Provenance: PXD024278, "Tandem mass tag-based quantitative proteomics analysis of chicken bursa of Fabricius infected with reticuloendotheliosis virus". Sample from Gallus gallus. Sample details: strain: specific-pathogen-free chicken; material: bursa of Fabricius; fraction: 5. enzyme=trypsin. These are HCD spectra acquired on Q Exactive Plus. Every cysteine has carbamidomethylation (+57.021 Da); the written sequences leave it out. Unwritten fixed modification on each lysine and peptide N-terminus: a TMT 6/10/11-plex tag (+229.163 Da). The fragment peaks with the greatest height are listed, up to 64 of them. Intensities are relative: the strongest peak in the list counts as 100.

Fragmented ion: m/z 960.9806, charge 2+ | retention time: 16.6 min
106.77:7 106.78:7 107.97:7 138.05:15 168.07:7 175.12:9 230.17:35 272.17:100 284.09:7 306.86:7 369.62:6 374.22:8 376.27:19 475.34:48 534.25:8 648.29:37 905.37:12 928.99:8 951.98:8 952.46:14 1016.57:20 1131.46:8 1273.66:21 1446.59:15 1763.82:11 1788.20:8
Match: GSCNPCPETVDVK
Posterior probability: 0.99
Other candidates: -
Elemental formula: C74[13C]8H135N19[15N]2O27S2; Precursor error: -1.1 ppm; Intensity explained: 56%; Source protein: Nuclear transcription factor, X-box binding like 1 (NFXL1, E1C027); Residues: 491-503; Residues whose order the peaks leave open: G1-S2, P5-C6, P7-E8, T9-D11
Peak labels:
106.77 7 n/a
106.78 7 n/a
107.97 7 n/a
138.05 15 n/a
168.07 7 n/a
175.12 9 n/a
230.17 35 whole tag
272.17 100 n/a
284.09 7 n/a
306.86 7 n/a
369.62 6 n/a
374.22 8 b2
376.27 19 y1
475.34 48 y2
534.25 8 b3
648.29 37 b4
905.37 12 b6
928.99 8 n/a
951.98 8 parent-H2O 2+
952.46 14 parent-NH3 2+
1016.57 20 y7
1131.46 8 b8
1273.66 21 y9
1446.59 15 b11
1763.82 11 n/a
1788.20 8 n/a